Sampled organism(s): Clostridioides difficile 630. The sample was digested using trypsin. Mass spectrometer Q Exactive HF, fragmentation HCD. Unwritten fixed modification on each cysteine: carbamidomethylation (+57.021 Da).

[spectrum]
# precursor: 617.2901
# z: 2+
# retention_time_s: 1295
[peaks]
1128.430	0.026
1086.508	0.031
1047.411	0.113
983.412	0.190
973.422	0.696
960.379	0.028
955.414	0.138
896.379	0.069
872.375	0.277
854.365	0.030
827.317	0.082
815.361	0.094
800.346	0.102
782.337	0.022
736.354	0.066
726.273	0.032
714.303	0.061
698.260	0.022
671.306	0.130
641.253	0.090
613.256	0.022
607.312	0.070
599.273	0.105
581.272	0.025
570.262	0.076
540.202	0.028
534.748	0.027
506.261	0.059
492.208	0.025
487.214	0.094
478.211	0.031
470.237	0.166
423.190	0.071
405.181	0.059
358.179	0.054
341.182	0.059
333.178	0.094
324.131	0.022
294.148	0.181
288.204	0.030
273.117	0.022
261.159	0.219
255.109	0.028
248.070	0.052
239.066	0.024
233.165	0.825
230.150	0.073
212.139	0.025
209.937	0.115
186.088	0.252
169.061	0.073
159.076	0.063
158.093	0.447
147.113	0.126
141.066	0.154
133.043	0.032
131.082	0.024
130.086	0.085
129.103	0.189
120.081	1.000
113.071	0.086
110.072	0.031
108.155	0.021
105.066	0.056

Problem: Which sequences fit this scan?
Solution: FLTGTDEHGEK, 99%

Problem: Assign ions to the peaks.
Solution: 147.113 (y1) | 333.178 (y3) | 470.237 (y4) | 599.273 (y5) | 714.303 (y6) | 815.361 (y7) | 872.375 (y8) | 973.422 (y9) | 487.214 (y9 2+) | 1086.508 (y10) | 261.159 (b2) | 129.103 (y1-H2O) | 130.086 (y1-NH3) | 581.272 (y5-H2O) | 854.365 (y8-H2O) | 955.414 (y9-H2O) | 478.211 (y9-H2O 2+) | 534.748 (y10-H2O 2+) | 233.165 (a2) | 131.082 (int(TG-CO)) | 141.066 (int(TG-H2O)) | 159.076 (int(TG)) | 324.131 (int(EHG)) | 110.072 (imm H) | 120.081 (imm F)
Probably mixed in: NASCETFEM[+15.9949]K/2 at m/z 616.75, with 186.088 (b2) | 294.148 (y2) | 423.190 (y3) | 570.262 (y4) | 671.306 (y5) | 800.346 (y6) | 960.379 (y7) | 1047.411 (y8)